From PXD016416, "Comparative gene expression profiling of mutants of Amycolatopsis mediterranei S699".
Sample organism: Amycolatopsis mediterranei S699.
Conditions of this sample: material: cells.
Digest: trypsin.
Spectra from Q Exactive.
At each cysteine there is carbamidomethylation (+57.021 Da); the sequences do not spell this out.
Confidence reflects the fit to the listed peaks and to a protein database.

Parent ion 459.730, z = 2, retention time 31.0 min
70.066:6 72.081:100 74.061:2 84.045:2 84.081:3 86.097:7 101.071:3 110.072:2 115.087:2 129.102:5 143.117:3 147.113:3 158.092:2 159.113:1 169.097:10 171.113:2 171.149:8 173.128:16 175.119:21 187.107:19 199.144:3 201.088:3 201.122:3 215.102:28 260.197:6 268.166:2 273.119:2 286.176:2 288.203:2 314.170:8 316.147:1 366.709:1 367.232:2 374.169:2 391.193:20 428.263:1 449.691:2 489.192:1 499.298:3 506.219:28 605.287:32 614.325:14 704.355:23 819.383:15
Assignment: VDVVDTDR, probability 99%
PTMs: none
Calculated monoisotopic mass: 917.4454 Da
Cleavages seen: 6 of 7
From protein: RNA-binding protein KhpA (khpA, A0A9R0NTS9)
Location: 72-79
Annotation:
  175.119 y1 +R
  391.193 y3 +TD
  506.219 y4 +D
  605.287 y5 +V
  704.355 y6 +V
  819.383 y7 +D
  215.102 b2 +VD
  314.170 b3 +V
  158.092 y1-NH3
  273.119 y2-NH3
  374.169 y3-NH3
  489.192 y4-NH3
  187.107 a2
  286.176 a3
  171.149 int. VV-CO
  199.144 int. VV
  316.147 int. VDT
  72.081 imm. V
  74.061 imm. T